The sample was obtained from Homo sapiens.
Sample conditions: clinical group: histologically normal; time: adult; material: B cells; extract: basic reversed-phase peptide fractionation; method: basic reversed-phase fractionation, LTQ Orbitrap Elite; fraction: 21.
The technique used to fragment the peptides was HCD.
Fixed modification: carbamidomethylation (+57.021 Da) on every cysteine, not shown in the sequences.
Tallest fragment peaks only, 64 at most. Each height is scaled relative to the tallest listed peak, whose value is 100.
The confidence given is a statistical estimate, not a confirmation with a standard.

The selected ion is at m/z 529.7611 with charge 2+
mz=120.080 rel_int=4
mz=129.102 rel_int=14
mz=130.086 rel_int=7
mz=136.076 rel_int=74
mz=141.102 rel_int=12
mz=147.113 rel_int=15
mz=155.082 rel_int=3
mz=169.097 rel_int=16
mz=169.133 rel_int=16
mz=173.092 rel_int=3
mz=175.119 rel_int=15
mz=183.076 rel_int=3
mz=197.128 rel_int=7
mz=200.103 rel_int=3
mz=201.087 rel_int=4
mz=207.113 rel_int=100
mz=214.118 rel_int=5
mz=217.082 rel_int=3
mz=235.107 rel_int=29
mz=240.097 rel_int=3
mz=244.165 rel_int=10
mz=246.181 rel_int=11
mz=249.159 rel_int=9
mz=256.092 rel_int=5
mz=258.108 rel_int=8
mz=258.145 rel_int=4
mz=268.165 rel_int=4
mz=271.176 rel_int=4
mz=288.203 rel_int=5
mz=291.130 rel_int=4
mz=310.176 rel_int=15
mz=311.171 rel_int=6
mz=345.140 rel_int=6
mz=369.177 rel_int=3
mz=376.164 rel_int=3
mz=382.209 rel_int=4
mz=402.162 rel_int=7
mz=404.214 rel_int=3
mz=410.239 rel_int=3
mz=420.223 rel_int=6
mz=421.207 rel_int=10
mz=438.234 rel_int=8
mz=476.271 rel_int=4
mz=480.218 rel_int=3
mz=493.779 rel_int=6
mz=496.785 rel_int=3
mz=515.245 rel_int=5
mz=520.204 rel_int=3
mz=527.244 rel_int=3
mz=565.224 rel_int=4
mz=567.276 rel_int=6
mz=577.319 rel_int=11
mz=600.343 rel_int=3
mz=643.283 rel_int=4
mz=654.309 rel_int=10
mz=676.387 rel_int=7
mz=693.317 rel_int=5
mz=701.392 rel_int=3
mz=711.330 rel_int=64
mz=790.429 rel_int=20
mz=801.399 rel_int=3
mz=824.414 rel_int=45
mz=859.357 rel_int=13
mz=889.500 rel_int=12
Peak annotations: y1 at 147.11 | y2 at 310.18 | y3 at 438.23 | y4 at 567.28 | y5 at 654.31 | y6 at 711.33 | y7 at 824.41 | b2 at 235.11 | y1-H2O at 129.10 | y1-NH3 at 130.09 | y3-H2O at 420.22 | y3-NH3 at 421.21 | y6-H2O at 693.32 | a2 at 207.11 | internal SE at 217.08 | internal EQ-H2O at 240.10 | internal EQ at 258.11 | internal LGS at 258.15 | internal SEQ at 345.14 | internal GSEQ at 402.16 | immonium Y at 136.08
Candidate peptides: {"AYLGSEQYK": "99%"}
Modified residues: none; Elemental formula: C48H71N11O16; Precursor error: -0.4 ppm; Share of listed intensity explained: 62%; Bond coverage: 7 of 8; Protein: Transmembrane protein 126A (TMEM126A, Q9H061); Organism: Homo sapiens; Observed mass: 1057.508 Da; Stretches of unproven order: A1-Y2